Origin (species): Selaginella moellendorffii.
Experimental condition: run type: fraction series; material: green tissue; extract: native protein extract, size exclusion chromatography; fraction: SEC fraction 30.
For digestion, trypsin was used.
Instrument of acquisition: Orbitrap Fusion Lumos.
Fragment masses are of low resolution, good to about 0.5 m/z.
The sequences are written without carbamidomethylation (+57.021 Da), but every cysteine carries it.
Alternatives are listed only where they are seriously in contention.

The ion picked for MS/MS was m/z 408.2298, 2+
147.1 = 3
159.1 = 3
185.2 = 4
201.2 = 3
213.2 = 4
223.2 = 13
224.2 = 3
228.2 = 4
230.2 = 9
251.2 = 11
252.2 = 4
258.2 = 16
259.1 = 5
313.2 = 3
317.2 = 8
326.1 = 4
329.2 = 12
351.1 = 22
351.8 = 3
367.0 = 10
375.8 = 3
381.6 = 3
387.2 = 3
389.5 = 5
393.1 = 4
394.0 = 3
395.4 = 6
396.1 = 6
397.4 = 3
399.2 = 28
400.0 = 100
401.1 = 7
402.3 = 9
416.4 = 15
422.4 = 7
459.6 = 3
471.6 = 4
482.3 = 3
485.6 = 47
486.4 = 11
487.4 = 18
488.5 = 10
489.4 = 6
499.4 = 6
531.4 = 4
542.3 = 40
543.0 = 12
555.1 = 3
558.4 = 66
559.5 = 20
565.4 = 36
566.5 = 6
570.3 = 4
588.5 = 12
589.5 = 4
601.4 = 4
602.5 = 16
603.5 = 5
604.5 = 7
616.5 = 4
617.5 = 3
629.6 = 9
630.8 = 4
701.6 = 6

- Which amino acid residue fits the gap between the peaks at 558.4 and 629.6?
  The residue matching the gap of 71.2 is alanine (A), residue mass 71.0.

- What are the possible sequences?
  WAAAVAAR (confidence 0.99)

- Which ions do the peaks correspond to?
  y2-H2O = 228.2; a2 = 230.2; b2 = 258.2; y3 = 317.2; b3 = 329.2; y4 = 416.4; y5 = 487.4; b5 = 499.4; y6 = 558.4; y6 M+1 = 559.5; b6 = 570.3; y7 = 629.6; y7 M+1 = 630.8

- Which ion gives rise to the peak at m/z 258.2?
  m/z 258.2: b2, the first 2 residues (WA), charge 1+.

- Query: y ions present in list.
  y3, y4, y5, y6 and y7.

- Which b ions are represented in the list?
  b2, b3, b5 and b6.